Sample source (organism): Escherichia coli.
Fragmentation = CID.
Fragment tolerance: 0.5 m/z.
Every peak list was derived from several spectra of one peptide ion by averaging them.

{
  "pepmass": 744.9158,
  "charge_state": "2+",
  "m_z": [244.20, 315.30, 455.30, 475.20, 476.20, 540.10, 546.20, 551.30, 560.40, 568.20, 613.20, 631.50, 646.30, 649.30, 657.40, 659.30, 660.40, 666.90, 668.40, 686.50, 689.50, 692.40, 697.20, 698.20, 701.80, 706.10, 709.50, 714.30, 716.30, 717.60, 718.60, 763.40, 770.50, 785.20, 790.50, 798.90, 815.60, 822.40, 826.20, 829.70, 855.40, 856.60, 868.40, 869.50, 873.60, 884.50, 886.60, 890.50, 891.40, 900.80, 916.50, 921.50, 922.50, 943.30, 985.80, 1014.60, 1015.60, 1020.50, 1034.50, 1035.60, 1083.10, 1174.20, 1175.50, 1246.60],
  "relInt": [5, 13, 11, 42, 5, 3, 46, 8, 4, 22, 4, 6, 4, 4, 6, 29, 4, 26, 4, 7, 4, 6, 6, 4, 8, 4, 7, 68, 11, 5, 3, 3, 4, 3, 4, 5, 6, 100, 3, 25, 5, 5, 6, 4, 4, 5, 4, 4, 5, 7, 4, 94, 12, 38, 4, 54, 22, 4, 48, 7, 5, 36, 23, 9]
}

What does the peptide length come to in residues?
Length: 14 residues.

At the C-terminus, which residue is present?
Lysine (K)

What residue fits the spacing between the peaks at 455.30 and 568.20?
The residue mass of leucine or isoleucine (L/I) is 113.08, which matches the gap of 112.90.

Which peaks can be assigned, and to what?
y2 at 244.20, y3 at 315.30, b5 at 455.30, y4 at 475.20, y4 M+1 at 476.20, y5 at 546.20, b6-NH3 at 551.30, b6 at 568.20, b7-H2O at 649.30, y6 at 659.30, y6 M+1 at 660.40, y13++ at 709.50, y7 at 822.40, y8 at 921.50, y8 M+1 at 922.50, b10 at 1014.60, b10 M+1 at 1015.60, y9 at 1034.50, y9 M+1 at 1035.60

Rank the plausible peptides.
AIAQAIVYLAC[Carbamidomethyl]APK
Confidence: very high, 99%

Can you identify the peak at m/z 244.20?
Peak m/z 244.20 -> y2: the last 2 residues (PK), charge 1+.